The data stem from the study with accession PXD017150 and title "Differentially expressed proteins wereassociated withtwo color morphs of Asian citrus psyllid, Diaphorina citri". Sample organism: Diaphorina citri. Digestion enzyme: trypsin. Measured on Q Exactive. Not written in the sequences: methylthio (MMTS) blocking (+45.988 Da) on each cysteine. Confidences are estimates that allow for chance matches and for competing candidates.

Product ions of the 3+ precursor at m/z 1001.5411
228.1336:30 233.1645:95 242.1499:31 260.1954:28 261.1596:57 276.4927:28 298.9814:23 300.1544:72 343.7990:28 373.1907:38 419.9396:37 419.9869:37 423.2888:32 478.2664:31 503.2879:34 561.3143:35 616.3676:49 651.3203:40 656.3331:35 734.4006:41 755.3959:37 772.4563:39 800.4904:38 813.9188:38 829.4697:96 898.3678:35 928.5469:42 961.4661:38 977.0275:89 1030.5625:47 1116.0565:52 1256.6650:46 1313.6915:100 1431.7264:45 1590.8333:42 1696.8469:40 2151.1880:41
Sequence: ADIIFLVYDPSKLDVGPETEAILDQLK
How sure: strong
Mods: none; Mass error: +3.8 ppm; Matched intensity: 51%; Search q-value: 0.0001; Precursor neutral mass: 3001.601 Da; Order taken from the database: A1-I3, I4-V7, Y8-D9, P10-D14, P17-E18, T19-E20, A21-I22, D24-Q25, L26-K27
Interpreted peaks: 260.20 y2, 503.29 y4, 616.37 y5, 800.49 y7, 1030.56 y9, 1256.67 y11, 1313.69 y12, 977.03 y18^2, 1116.06 y20^2, 300.15 b3, 772.46 b7, 1590.83 b14, 755.40 y14-H2O^2, 233.16 internal-IF-CO, 242.15 internal-QL, 261.16 internal-IF